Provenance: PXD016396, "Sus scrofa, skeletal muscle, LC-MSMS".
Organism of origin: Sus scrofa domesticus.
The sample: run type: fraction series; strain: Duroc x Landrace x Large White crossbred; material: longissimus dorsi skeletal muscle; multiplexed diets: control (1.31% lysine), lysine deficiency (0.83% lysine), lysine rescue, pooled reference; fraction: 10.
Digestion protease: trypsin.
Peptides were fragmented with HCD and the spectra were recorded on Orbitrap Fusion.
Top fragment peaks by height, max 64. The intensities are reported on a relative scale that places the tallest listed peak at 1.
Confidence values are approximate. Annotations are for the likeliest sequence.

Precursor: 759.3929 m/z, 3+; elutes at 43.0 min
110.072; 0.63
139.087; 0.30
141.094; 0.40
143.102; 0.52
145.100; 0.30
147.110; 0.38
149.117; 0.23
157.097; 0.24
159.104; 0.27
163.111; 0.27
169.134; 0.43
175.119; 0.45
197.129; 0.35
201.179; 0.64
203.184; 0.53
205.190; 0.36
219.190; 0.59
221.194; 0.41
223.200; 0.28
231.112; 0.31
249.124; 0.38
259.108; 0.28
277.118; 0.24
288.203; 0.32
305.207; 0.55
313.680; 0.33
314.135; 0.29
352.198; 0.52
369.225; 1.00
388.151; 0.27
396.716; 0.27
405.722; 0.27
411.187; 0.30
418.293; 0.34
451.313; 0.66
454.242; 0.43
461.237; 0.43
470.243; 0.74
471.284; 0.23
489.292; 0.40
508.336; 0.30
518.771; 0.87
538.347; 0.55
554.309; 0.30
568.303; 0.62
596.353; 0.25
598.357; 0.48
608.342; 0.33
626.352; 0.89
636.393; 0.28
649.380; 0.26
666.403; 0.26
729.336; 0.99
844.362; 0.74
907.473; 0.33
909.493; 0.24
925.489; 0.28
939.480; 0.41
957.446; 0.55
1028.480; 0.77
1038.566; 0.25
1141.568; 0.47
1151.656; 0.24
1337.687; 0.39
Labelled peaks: y(1) +R (175.119); y(3) +PP (369.225); y(6) +AC(cam)E (729.336); y(7) +D (844.362); y(8) +I (957.446); y(9) +A (1028.480); y(10) +L (1141.568); y(12) +PV (1337.687); b(2) +(itraq8)-PS (489.292); b(3) +H (626.352); b(3)^2 (313.680); b(5)^2 +PS (405.722); b(6) +E (939.480); b(6)^2 (470.243); b(7)^2 +P (518.771); b(8)^2 +V (568.303); y(3)-17 (352.198); b(2)-18 (471.284); b(3)-18 (608.342); b(5)-18^2 (396.716); b(6)-18^2 (461.237); a(3) (598.357); PV-28 internal (169.134); PV internal (197.129); PSE internal (314.135); PSEP internal (411.187); Imm-H (110.072)
Peptide: (itraq8)-PSHPSEPVLAIDAC(cam)EPPR
Match confidence: high
PTMs: an iTRAQ 8-plex tag on the N-terminus and carbamidomethylation on C14; Chemical formula: C92[13C]7H158N27[15N]O31S; Precursor mass error: -0.2 ppm; Share of listed intensity explained: 52%; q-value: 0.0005; Neutral mass: 2275.157 Da